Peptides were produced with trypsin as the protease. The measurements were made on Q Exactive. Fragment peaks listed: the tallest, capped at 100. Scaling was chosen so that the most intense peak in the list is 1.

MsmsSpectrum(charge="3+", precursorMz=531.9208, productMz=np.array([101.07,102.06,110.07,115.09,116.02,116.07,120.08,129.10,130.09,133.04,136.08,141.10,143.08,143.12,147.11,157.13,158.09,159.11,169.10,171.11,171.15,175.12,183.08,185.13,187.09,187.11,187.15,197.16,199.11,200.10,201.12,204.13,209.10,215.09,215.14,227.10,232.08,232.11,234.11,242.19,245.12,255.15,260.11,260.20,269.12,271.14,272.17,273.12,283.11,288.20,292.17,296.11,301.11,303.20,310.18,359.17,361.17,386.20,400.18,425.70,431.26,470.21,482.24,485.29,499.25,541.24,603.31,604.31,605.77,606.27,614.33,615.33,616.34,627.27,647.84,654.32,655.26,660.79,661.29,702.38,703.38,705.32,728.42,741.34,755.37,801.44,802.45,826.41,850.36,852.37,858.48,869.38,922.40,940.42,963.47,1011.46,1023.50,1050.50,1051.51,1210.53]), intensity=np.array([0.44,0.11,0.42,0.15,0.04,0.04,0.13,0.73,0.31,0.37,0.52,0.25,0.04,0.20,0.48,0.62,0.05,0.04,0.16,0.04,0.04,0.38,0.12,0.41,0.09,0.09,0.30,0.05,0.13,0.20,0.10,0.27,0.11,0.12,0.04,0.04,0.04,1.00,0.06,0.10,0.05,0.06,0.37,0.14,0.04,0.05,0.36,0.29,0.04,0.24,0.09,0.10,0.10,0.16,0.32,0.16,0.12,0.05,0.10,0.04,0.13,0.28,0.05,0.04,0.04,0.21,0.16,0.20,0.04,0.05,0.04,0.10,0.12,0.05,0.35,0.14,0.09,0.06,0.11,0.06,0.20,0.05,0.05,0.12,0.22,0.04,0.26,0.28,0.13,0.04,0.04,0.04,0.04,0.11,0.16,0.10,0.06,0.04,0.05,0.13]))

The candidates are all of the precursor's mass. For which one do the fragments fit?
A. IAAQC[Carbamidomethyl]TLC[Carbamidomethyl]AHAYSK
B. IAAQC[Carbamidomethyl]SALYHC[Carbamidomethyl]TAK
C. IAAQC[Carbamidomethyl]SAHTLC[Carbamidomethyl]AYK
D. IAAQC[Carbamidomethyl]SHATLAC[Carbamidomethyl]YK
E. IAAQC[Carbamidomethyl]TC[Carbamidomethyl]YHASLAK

Answer: D
Matched b and y fragment ions: 7 for A, 8 for B, 13 for C, 15 for D and 6 for E.

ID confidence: very strong, 99%
Identified fragments: y_1 at 147.11 | y_2 at 310.18 | y_3 at 470.21 | y_4 at 541.24 | y_5 at 654.32 | y_6 at 755.37 | y_7 at 826.41 | y_8 at 963.47 | y_8++ at 482.24 | y_9 at 1050.50 | y_10 at 1210.53 | y_10++ at 605.77 | y_12++ at 705.32 | b_2 at 185.13 | b_9 at 940.42 | y_1-H2O at 129.10 | y_1-NH3 at 130.09 | y_2-H2O at 292.17 | y_11-H2O++ at 660.79 | y_11-NH3++ at 661.29 | a_2 at 157.13 | int. AAQ at 271.14 | imm Q at 101.07 | imm H at 110.07 | imm C(cam) at 133.04 | imm Y at 136.08 | y_10++ 13C at 606.27 | y_9 13C at 1051.51